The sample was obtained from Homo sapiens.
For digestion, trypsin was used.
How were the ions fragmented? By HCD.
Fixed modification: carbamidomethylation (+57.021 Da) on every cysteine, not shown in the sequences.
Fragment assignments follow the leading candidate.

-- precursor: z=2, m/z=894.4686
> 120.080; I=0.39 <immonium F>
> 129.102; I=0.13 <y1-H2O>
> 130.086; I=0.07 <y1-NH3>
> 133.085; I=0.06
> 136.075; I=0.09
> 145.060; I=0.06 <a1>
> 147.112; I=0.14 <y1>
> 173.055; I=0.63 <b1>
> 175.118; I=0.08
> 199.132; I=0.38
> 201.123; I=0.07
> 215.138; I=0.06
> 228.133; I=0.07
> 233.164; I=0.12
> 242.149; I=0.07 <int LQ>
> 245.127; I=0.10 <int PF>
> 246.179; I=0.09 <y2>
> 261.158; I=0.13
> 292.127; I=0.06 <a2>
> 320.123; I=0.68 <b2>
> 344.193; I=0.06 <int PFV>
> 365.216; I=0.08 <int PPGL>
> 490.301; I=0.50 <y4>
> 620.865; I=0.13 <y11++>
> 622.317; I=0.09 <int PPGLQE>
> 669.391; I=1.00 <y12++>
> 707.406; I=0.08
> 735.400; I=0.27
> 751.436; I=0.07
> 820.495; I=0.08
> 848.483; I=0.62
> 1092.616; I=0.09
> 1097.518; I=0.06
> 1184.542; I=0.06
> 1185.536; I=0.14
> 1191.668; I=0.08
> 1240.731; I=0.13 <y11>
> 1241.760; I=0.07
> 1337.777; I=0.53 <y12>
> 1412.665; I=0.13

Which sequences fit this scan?
  (+43.01)-EFMPPGLQELIPFVK [secure]

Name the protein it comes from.
Serine--tRNA ligase, cytoplasmic (SARS1, P49591), residues 458 to 472.

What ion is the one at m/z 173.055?
The signal at m/z 173.055 is annotated b1: the first residue (E), charge 1+.

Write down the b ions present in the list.
b1 and b2.